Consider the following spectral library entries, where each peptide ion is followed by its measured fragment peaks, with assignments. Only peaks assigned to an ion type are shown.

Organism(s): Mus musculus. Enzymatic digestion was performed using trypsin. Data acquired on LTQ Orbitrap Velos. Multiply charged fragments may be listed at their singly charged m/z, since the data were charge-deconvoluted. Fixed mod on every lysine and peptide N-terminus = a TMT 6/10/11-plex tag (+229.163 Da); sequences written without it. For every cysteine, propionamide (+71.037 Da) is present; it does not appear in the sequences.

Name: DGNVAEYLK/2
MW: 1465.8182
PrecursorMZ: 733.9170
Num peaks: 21
102.055 3 immonium E
136.076 9 immonium Y
230.171 100 whole tag
345.198 24 b1
376.277 42 y1
402.218 8 b2
488.269 14 a3
489.360 21 y2
516.262 43 b3
587.337 25 a4
615.332 22 b4
652.425 20 y3
686.369 26 b5
781.465 15 y4
787.416 10 a6
815.410 55 b6
852.502 24 y5
950.474 6 a7
978.475 27 b7
1091.563 11 b8
1466.829 97 precursor
Assignment confidence: 0.99

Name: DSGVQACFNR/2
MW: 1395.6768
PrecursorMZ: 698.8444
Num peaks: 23
112.087 2 immonium R-NH3
120.081 14 immonium F
158.093 3 y1-NH3
175.120 17 y1
230.171 10 whole tag
272.135 8 y2-NH3
289.165 4 y2
345.200 14 b1
432.225 3 b2
489.252 7 b3
560.331 5 a4
588.322 11 b4
681.315 4 y5
689.851 3 precursor-H2O^2+
690.337 7 precursor-NH3^2+
716.383 19 b5
787.422 13 b6
809.379 3 y6
933.471 3 a7
961.466 7 b7
965.466 5 y8
1052.500 30 y9
1396.693 100 precursor
Assignment confidence: 0.99